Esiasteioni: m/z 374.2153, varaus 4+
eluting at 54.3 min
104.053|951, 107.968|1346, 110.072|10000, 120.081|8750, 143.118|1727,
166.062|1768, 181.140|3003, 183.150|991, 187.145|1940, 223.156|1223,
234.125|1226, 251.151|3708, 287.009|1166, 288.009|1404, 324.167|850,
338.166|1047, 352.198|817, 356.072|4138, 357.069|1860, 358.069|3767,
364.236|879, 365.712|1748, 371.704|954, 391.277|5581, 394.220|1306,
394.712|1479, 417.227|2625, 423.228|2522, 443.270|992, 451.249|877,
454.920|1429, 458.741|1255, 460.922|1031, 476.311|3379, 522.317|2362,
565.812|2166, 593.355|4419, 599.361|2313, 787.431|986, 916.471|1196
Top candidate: LLHTLEGHAMPIR[+6.0201] (confident)
Mods: a heavy SILAC label on R13; Chemical formula: C60[13C]6H110N20O17S; Calculated mass: 1492.8280 Da; Error: +2.7 ppm; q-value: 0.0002; Protein match: Superkiller complex protein 8 (SKIC8, Q9GZS3); Protein positions: 182-194
Ions assigned: 181.14 is y1 +R[+6.0201], 391.28 is y3 +PI, 522.32 is y4 +M, 593.36 is y5 +A, 365.71 is y6^2 +H, 787.43 is y7 +G, 394.22 is y7^2, 916.47 is y8 +E, 458.74 is y8^2, 565.81 is y10^2 +TL, 423.23 is y11^3 +H, 460.92 is y12^3 +L, 364.24 is b3 +LLH, 451.25 is b8^2, 223.16 is internal LH-CO, 251.15 is internal LH, 352.20 is internal LHT, 104.05 is imm(M), 110.07 is imm(H)

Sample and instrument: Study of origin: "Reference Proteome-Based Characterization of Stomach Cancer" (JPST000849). Derived from Homo sapiens. Recorded for this sample: strain: SNU-16; material: cells; health: stomach cancer; fraction: fraction 6. Digestion: trypsin. Instrument and fragmentation method: Q Exactive, HCD.